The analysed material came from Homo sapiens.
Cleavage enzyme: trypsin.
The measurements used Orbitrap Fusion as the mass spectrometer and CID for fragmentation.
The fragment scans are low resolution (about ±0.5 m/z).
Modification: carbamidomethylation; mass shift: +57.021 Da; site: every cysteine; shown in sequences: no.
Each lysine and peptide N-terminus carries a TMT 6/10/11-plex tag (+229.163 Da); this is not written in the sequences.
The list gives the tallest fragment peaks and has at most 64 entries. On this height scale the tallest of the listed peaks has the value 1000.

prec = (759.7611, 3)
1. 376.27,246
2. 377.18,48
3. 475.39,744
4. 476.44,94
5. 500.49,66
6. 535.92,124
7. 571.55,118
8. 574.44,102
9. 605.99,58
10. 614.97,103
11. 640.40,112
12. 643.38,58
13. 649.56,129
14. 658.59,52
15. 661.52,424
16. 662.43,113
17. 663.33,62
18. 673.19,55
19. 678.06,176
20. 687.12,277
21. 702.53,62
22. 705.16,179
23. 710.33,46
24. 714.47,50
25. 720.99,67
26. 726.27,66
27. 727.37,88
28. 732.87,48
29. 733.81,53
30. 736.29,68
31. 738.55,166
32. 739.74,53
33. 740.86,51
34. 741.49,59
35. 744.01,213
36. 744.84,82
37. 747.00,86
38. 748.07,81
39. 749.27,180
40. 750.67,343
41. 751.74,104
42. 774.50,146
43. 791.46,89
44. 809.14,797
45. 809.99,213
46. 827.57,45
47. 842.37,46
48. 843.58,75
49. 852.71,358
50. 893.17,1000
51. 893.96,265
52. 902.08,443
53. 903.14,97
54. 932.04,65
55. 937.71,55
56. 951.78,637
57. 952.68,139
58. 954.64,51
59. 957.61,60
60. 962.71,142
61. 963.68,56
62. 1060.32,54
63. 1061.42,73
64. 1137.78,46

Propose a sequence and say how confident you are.
SYTPLHAAASSGMISVVK
ID confidence: 99%
Other possibilities: none in contention

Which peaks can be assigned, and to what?
ion	m/z
y1	376.27
y1+i	377.18
y2	475.39
y2+i	476.44
b7^2	500.49
b8^2	535.92
b9^2	571.55
y3	574.44
b10^2	614.97
y4-H2O	643.38
b11-H2O^2	649.56
b11^2	658.59
y4	661.52
y4+i	662.43
b12-H2O^2	678.06
b12^2	687.12
y13^2	744.01
y5	774.50
b5	791.46
b14^2	809.14
b15^2	852.71
b16-H2O^2	893.17
b16^2	902.08
b17^2	951.78
y7	962.71
y7+i	963.68

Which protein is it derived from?
Serine/threonine-protein phosphatase 6 regulatory ankyrin repeat subunit A (ANKRD28, O15084), residues 206 to 223.